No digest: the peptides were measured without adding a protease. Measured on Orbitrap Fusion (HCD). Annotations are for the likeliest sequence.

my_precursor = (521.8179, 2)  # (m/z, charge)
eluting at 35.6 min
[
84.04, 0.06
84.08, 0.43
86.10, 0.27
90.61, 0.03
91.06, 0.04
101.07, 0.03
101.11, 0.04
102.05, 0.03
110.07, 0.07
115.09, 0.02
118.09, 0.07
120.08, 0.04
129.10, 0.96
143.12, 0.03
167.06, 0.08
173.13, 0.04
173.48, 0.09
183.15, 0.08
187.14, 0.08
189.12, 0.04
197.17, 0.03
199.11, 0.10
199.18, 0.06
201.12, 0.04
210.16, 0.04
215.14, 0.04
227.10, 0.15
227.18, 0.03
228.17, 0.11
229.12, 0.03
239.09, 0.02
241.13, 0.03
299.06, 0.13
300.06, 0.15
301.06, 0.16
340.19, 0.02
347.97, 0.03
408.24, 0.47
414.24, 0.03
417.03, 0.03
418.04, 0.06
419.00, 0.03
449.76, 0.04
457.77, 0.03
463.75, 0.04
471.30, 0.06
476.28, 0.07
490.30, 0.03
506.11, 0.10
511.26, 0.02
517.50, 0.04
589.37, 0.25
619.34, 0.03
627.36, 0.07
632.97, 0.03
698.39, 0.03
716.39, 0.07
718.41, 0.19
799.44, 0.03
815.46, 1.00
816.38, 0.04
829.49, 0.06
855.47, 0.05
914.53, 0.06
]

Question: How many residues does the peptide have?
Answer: It contains 9 residues.

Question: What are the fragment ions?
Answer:
immonium E-H2O: 84.04
immonium K-NH3: 84.08
immonium L/I: 86.10
a1: 101.11
immonium E: 102.05
y1: 118.09
y2-H2O: 201.12
b2-H2O: 210.16
b2: 228.17
int(PEI): 340.19
y7++: 408.24
y8++: 457.77
y4: 476.28
y5: 589.37
y6: 718.41
y7: 815.46
y8: 914.53

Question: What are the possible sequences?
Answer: {"KVPEITRTV": "99%"}

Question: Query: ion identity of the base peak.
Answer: Peak at m/z 815.46, assigned y7: the last 7 residues (PEITRTV), charge 1+.

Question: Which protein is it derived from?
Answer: Tenascin (TNC, P24821), residues 1837 to 1845.

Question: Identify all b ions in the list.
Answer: b2.

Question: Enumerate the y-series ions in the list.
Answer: y1, y4, y5, y6, y7 and y8.